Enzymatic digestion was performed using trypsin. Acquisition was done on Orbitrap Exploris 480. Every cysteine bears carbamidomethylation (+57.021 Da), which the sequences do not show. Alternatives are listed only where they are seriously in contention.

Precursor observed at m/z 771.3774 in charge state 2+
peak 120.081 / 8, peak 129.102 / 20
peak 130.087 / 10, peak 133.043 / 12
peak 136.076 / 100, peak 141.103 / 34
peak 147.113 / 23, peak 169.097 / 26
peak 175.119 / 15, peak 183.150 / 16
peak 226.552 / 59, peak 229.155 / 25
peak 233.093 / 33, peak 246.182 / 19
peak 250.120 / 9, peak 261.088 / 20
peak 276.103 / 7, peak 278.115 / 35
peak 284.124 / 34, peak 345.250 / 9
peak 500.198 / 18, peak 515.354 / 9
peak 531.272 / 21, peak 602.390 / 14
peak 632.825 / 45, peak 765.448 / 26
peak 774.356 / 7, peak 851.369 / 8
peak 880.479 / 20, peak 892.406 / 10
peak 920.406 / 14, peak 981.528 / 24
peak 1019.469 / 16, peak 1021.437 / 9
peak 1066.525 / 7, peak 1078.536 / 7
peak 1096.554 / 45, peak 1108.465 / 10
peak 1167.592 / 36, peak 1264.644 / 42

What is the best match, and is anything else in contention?
#1 YNPADTDYSGLVVK: 99%

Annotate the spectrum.
129.102  y1-H2O
130.087  y1-NH3
136.076  Y immonium
141.103  int. PA-CO
147.113  y1
169.097  int. PA
229.155  y2-NH3
246.182  y2
250.120  a2
261.088  b2-NH3
278.115  b2
284.124  int. PAD
345.250  y3
500.198  int. PADTD
515.354  y5
602.390  y6
632.825  y12^2
765.448  y7
880.479  y8
981.528  y9
1078.536  y10-H2O
1096.554  y10
1167.592  y11
1264.644  y12